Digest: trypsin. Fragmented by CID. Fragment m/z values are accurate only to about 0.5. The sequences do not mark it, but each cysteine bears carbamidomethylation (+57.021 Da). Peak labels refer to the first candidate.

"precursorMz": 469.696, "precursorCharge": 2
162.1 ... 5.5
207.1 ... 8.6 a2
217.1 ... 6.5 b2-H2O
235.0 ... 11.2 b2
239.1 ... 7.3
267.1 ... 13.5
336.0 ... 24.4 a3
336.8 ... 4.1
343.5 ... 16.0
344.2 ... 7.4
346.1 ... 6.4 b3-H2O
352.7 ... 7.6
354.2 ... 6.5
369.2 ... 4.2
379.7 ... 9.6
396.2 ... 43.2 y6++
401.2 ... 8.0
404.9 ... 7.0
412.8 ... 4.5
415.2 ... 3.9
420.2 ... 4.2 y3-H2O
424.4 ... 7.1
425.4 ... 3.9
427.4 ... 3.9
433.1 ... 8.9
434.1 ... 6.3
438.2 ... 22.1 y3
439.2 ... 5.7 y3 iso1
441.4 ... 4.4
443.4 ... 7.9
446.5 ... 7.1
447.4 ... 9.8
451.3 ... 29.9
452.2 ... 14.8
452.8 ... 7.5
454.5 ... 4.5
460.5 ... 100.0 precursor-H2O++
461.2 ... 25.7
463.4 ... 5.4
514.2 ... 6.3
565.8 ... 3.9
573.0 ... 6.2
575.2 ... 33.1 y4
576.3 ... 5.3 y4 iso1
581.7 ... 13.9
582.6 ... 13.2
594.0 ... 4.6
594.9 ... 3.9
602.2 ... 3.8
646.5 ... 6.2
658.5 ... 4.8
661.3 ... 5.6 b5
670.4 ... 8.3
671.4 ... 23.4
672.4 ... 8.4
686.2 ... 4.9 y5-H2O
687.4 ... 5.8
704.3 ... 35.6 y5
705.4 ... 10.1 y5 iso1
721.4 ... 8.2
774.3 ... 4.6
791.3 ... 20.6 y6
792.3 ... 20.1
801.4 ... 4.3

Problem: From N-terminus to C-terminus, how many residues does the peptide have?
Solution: A total of 7 residues.

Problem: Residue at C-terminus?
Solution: K, lysine.

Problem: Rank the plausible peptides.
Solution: FSEHCMK
Assignment confidence: almost certain

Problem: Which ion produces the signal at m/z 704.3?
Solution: The ion y5 accounts for m/z 704.3: the last 5 residues (EHCMK), charge 1+.